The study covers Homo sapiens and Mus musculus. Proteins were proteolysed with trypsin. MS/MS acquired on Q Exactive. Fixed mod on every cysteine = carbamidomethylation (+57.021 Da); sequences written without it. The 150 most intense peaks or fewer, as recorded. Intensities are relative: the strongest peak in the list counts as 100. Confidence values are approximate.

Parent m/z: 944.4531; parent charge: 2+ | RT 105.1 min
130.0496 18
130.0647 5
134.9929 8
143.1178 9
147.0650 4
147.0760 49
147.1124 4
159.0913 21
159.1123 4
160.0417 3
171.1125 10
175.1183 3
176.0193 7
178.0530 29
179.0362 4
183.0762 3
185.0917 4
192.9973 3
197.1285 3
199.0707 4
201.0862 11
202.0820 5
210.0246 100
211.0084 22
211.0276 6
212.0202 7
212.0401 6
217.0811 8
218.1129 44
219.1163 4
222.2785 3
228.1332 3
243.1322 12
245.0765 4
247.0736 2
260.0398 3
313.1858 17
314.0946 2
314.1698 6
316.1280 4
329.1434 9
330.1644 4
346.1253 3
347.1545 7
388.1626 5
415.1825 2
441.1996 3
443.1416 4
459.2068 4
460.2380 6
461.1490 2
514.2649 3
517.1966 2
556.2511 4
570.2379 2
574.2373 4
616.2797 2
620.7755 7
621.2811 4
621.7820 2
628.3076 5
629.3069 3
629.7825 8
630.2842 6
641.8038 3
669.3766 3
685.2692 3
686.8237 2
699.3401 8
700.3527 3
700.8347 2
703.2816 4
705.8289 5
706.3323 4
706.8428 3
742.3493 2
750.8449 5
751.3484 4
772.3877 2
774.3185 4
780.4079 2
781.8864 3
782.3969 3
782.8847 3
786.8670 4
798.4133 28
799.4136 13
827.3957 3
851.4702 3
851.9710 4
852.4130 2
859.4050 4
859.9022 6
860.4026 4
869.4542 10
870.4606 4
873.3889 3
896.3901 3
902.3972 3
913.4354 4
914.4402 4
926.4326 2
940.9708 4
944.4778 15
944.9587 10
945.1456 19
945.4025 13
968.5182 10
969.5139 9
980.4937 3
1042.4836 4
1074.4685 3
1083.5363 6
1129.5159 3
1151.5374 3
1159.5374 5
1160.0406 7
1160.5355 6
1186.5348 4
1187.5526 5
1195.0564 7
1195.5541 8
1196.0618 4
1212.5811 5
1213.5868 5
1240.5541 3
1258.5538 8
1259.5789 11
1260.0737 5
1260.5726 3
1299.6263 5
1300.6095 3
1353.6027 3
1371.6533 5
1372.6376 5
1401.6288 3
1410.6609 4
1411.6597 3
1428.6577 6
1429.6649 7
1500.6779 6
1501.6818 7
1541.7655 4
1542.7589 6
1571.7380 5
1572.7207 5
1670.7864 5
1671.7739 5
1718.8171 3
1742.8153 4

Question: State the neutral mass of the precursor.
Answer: Subtract 1.00728 from the m/z and multiply the result by 2: 1886.892 Da.

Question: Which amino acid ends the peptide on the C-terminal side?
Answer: Q, glutamine.

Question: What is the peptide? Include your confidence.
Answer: VAPSKWEAVDESELEAQ (high)

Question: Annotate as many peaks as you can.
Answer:
130.0496 y1-NH3
143.1178 a2
147.0760 y1
159.0913 immonium W
171.1125 b2
201.0862 y2-NH3
218.1129 y2
219.1163 y2 iso1
313.1858 PSK internal
314.1698 LEA internal
329.1434 y3-H2O
330.1644 SEL internal
346.1253 ESE internal
347.1545 y3
415.1825 EAVD internal
459.2068 ESEL internal
460.2380 y4
461.1490 DESE internal
628.3076 PSKWE internal
629.3069 PSKWE internal iso1
641.8038 b12-NH3²⁺
669.3766 b6
699.3401 PSKWEA internal
705.8289 b13-H2O²⁺
706.3323 b13-H2O²⁺ iso1
780.4079 b7-H2O
798.4133 b7
799.4136 b7 iso1
827.3957 b15-NH3²⁺
852.4130 b8-NH3
859.4050 y15²⁺
859.9022 y15²⁺ iso1
860.4026 y15²⁺ iso2
869.4542 b8
870.4606 b8 iso1
968.5182 b9
969.5139 b9 iso1
1083.5363 b10
1212.5811 b11
1213.5868 b11 iso1
1299.6263 b12
1410.6609 b13-H2O
1411.6597 b13-H2O iso1
1428.6577 b13
1429.6649 b13 iso1
1541.7655 b14
1542.7589 b14 iso1
1670.7864 b15

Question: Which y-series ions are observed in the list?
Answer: y1, y2, y3, y4 and y15.